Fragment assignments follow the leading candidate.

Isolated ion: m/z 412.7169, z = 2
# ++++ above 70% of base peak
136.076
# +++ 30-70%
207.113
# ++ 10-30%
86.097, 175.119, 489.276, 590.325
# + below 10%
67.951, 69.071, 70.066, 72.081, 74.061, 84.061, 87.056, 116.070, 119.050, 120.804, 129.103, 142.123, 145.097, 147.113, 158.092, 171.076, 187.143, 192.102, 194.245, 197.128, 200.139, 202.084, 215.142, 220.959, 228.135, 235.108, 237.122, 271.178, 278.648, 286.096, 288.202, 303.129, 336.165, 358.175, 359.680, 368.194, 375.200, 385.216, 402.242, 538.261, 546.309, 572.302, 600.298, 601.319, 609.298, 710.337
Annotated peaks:
- 136.076: imm. Y
- 207.113: a2
- 86.097: imm. L/I
- 590.325: y5
- 175.119: y1
- 489.276: y4
- 235.108: b2
- 402.242: y3
- 271.178: y2-NH3
- 368.194: y6-H2O++
- 288.202: y2
- 158.092: y1-NH3
- 74.061: imm. T
- 303.129: int. TSN
- 87.056: imm. N
- 202.084: int. SN
- 385.216: y3-NH3
- 200.139: int. NI-CO
- 228.135: int. NI
Call: AYTSNIR
P(correct): 0.98
Elemental formula: C35H57N11O12
Mass error: +0.5 ppm
Intensity explained: 78%
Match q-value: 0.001
Protein match: Formate acetyltransferase (pflB, A0A0H2ZQE4)
Precursor neutral mass: 823.419 Da
Order not fixed by the main ion series: A1-Y2

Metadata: Species in the dataset: Streptococcus pneumoniae TIGR4 and Streptococcus pneumoniae D39. Cell lysates of Streptococcus pneumoniae strains TIGR4, a TIGR4 prp deletion mutant and D39 were fractionated by size-exclusion chromatography to identify an unknown protease. Protein bands from SDS-PAGE of the collected fractions were excised and identified by LC-MS/MS. The digestion used trypsin. Instrument used: Q Exactive HF.